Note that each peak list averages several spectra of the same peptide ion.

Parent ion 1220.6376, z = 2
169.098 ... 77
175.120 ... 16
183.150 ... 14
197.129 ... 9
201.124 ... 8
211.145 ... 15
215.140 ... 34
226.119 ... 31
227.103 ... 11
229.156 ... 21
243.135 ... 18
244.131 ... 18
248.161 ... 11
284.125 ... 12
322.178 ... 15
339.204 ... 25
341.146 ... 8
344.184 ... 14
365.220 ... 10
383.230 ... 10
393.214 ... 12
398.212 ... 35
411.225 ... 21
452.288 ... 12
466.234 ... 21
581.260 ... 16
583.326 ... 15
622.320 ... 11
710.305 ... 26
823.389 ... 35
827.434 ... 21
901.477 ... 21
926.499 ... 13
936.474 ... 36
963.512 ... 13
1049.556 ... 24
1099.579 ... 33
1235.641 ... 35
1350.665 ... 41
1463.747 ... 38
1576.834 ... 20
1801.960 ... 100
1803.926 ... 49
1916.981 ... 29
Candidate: EIPALDPQLLDWLLLEDSMTK
Estimated probability: 0.99
Lower-ranked matches: none found
Matched intensity: 75%
Bond coverage: 15 of 20
Protein's organism: Escherichia coli
Interpreted peaks: 248.16 is y2; 466.23 is y4; 581.26 is y5; 710.31 is y6; 823.39 is y7; 936.47 is y8; 1049.56 is y9; 1235.64 is y10; 1350.67 is y11; 1463.75 is y12; 1576.83 is y13; 1801.96 is y15; 901.48 is y15²⁺; 1916.98 is y16; 1099.58 is y19²⁺; 243.14 is b2; 411.23 is b4; 322.18 is b3-H2O; 393.21 is b4-H2O; 215.14 is a2; 383.23 is a4; 169.10 is internal PA; 183.15 is internal IP-CO; 211.15 is internal IP; 226.12 is internal PQ; 339.20 is internal PQL; 341.15 is internal DPQ; 452.29 is internal PQLL; 622.32 is internal PALDPQ

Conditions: The origin of the sample is Escherichia coli. Tandem mass spectra were obtained by HCD.